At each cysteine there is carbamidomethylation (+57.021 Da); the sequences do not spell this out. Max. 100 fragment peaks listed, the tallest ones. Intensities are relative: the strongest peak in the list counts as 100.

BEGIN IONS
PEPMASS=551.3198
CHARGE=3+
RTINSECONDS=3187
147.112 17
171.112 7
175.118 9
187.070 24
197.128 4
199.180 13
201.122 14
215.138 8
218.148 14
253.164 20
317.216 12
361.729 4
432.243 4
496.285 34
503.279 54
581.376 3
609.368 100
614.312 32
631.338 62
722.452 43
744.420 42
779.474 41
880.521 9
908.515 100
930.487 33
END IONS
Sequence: LRPELLGEIQADVAK
Match confidence: 99%
Formula: C73H126N20O23 | Calculated monoisotopic mass: 1650.9305 Da | Intensity explained: 97% | Backbone bonds with an ion: 11 of 14 | Measured neutral mass: 1650.938 Da
Fragment ions: 147.112 (y_1) | 218.148 (y_2) | 317.216 (y_3) | 432.243 (y_4) | 503.279 (y_5) | 631.338 (y_6) | 744.420 (y_7) | 930.487 (y_9) | 496.285 (b_4) | 609.368 (b_5) | 722.452 (b_6) | 361.729 (b_6 2+) | 779.474 (b_7) | 908.515 (b_8) | 201.122 (y_2-NH3) | 614.312 (y_6-NH3) | 253.164 (b_2-NH3) | 175.118 (b_3-H2O 2+) | 581.376 (a_5) | 880.521 (a_8) | 171.112 (int. LG) | 187.070 (int. GE)

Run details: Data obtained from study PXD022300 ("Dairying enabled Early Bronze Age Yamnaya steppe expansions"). The sample: organism: Homo sapiens; material: dental calculus (ancient). The proteins underwent trypsin digestion. Analysis was carried out on Q Exactive HF.